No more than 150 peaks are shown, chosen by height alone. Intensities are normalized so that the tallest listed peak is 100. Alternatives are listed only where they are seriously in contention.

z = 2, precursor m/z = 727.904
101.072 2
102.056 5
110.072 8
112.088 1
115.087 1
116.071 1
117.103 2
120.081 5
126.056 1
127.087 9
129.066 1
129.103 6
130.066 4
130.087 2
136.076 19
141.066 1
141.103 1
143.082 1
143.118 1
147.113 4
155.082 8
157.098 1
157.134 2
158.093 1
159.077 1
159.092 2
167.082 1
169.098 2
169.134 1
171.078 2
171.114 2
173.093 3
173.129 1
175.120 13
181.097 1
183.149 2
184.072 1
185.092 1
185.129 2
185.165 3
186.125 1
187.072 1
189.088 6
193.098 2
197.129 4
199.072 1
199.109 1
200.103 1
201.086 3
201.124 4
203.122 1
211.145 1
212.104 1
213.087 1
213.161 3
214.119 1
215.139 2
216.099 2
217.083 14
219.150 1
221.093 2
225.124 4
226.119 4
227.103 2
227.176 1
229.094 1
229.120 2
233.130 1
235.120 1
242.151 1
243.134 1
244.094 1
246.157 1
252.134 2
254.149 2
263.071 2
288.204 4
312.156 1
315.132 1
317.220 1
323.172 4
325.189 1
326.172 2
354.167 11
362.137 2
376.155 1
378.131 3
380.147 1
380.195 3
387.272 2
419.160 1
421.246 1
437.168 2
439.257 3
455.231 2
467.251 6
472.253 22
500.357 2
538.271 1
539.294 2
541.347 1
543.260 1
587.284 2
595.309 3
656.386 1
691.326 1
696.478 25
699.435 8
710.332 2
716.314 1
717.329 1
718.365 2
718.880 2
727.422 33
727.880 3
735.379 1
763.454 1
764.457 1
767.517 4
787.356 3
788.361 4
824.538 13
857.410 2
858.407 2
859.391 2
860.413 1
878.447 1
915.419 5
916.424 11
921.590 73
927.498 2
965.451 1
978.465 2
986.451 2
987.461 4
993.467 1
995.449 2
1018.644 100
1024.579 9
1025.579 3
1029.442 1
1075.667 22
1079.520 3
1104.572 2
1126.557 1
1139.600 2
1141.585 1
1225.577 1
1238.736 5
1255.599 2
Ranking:
1. SEYGPPGAPVLVIR (firm, 99%)
PTMs: none
Elemental formula: C67H107N17O19
Explained intensity: 55%
Bonds covered: 11 of 13
Source protein: Cyclopropane-fatty-acyl-phospholipid synthase (cfa1, A0ABY3Z6H0)
Organism: Streptomyces rimosus
Neutral mass: 1453.793 Da
Labelled peaks:
int. GA-CO	101.072
immonium E	102.056
immonium R-NH3	112.088
int. GP-CO	127.087
int. GA	129.066
immonium Y	136.076
int. AP-CO	141.103
int. GP	155.082
y(1)-NH3	158.093
int. AP	169.098
int. PV-CO	169.134
y(1)	175.120
int. VL-CO	185.165
a(2)	189.088
int. YG-CO	193.098
int. PV	197.129
b(2)-H2O	199.072
int. VL	213.161
b(2)	217.083
int. YG	221.093
int. PGA	226.119
int. GPP	252.134
y(2)	288.204
int. PPGA	323.172
int. GAPV	325.189
b(3)-H2O	362.137
b(3)	380.147
y(3)	387.272
b(4)-H2O	419.160
b(4)	437.168
y(4)	500.357
y(6)	696.478
y(7)	767.517
y(8)	824.538
y(9)	921.590
y(10)	1018.644
y(11)	1075.667
y(12)	1238.736

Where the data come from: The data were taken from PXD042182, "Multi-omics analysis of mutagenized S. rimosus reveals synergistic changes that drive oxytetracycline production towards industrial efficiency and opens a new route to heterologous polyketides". The sample is from Streptomyces rimosus subsp. rimosus. The sample: material: cells. Digestion: trypsin. The spectra were recorded on Q Exactive HF. Peaks come from MaxQuant's processed lists, in which most multiply charged fragments are given as 1+.